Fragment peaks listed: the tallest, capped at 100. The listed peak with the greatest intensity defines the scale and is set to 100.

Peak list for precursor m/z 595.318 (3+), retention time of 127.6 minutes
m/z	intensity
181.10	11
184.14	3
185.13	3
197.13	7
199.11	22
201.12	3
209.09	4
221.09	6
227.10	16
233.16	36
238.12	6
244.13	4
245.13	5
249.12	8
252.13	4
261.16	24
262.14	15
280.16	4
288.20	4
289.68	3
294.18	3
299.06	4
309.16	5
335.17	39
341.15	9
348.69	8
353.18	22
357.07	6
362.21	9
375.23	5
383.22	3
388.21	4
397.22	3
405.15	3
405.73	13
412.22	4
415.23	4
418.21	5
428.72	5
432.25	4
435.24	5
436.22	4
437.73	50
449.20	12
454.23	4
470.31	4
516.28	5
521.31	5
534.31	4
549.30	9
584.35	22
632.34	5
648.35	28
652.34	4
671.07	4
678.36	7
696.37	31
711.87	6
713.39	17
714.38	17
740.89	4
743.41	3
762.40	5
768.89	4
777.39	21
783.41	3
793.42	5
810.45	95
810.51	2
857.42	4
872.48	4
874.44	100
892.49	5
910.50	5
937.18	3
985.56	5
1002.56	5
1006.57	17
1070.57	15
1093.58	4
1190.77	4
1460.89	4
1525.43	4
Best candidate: LFTPGPTPVPENVM[Oxidation]LR (confidence 99%)
Monoisotopic mass: 1782.9338 Da | Matched intensity: 74% | Bonds covered: 10 of 15 | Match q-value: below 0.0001 | Taxon: Chlorobaculum tepidum | Measured neutral mass: 1782.932 Da | Residues whose order the peaks leave open: L1-F2, P4-G5, P6-T7, P8-V9, L15-R16
Labelled peaks: 874.44 y7+; 810.45 y7-CH4SO+; 437.73 y7++; 233.16 a2+; 696.37 b7-H2O+; 648.35 y5+; 261.16 b2+; 353.18 internal TPGP; 584.35 y5-CH4SO+; 199.11 internal TP; 777.39 y6+; 1006.57 y9-CH4SO+; 714.38 b7+; 713.39 y6-CH4SO+; 227.10 internal PE; 1070.57 y9+; 405.73 y7-CH4SO++; 181.10 internal TP-H2O; 362.21 b3+; 341.15 internal PEN; 549.30 internal PGPTPV; 249.12 internal FT; 197.13 internal PV; 711.87 y13++; 892.49 b9-H2O+; 418.21 y3-NH3+; 762.40 y14++; 435.24 y3+; 910.50 b9+; 793.42 b8-H2O+; 428.72 y7-H2O++; 516.28 b5+; 252.13 internal PGP; 209.09 internal PE-H2O; 470.31 y4-CH4SO+; 534.31 y4+; 857.42 y7-NH3+; 288.20 y2+; 294.18 internal PVP

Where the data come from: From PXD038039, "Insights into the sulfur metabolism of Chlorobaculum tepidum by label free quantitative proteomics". The sample comes from Chlorobaculum tepidum TLS. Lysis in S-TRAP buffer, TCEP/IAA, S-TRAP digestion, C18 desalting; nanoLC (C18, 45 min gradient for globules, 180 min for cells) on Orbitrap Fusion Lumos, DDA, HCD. Sample details: material: whole cell lysate; time: 40 hours post incubation. Enzyme: trypsin. Acquired with HCD fragmentation.